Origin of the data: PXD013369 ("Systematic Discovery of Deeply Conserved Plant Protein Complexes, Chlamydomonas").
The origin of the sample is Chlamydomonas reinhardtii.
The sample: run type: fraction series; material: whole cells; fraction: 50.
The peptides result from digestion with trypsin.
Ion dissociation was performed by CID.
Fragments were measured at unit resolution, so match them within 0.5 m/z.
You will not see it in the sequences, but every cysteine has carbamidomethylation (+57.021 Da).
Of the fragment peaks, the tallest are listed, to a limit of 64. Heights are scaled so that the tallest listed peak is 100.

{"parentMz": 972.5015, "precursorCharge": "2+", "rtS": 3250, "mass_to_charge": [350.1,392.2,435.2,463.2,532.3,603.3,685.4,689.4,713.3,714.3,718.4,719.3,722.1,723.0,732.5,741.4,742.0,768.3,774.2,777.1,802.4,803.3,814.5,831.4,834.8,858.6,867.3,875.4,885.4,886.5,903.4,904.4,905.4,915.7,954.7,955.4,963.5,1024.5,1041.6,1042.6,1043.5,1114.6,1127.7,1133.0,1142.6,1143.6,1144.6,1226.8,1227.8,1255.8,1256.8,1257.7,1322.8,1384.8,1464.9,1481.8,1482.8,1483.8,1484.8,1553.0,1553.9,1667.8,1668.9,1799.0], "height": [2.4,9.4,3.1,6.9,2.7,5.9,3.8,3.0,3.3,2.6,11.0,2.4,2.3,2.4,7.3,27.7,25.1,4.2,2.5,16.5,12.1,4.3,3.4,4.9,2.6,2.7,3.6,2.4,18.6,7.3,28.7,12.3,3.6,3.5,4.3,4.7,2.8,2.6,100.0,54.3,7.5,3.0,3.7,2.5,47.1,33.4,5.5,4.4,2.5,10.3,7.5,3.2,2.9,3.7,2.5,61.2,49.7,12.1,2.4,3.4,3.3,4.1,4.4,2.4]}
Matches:
* IYDAPELTPLLDAANAEK 99%
Modified residues: none
Mass error: -0.2 ppm
Share of listed intensity explained: 81%
Cleavages seen: 10 of 17
Source protein: Proteasome subunit alpha type (CHLRE_10g418100v5, A8ID63)
Protein's organism: Chlamydomonas reinhardtii
Measured neutral mass: 1942.988 Da
Fragment assignments:
y10 1041.6
y14 1481.8
y10 isotope 1042.6
y14 isotope 1482.8
y11 1142.6
y11 isotope 1143.6
b8 903.4
y14++ 741.4
b8-H2O 885.4
y15++ 777.1
b8 isotope 904.4
b7 802.4
b14 1483.8
y7 718.4
y12 1255.8
b3 392.2
y12 isotope 1256.8
b8-H2O isotope 886.5
b4 463.2
y6 603.3
y8 831.4
b11 1226.8
b7 isotope 803.3
y16 1667.8
y8-NH3 814.5
a4 435.2
b6 689.4
precursor-H2O++ 963.5
y10-NH3 1024.5
b11 isotope 1227.8
y7 isotope 719.3
a8 875.4
b14 isotope 1484.8